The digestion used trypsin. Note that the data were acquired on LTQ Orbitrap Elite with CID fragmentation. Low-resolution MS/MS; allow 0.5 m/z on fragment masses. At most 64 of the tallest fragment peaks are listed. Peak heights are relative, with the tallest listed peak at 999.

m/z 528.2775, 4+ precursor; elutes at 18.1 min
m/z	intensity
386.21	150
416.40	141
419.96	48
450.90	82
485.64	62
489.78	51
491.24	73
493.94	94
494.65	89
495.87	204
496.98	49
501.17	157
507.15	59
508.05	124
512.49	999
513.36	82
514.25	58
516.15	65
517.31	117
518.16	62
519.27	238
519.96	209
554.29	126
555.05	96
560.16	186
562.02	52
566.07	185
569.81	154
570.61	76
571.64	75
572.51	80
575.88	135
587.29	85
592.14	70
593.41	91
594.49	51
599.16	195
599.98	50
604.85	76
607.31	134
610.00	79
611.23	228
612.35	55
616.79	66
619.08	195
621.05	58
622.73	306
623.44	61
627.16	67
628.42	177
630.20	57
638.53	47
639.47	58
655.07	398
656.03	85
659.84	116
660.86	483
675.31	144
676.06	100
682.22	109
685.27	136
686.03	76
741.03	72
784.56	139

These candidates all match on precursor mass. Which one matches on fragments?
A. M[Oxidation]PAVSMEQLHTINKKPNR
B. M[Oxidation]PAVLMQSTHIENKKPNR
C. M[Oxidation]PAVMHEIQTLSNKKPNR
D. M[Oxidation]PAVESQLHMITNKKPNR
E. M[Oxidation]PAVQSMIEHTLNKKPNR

E

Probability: 95%
Fragment assignments:
| m/z | ion |
|---|---|
| 386.21 | y3 |
| 554.29 | y9++ |
| 619.08 | y10++ |
| 622.73 | y16+++ |
| 630.20 | b6 |
| 655.07 | y17+++ |
| 675.31 | y11++ |
| 741.03 | y12++ |
| 784.56 | y13++ |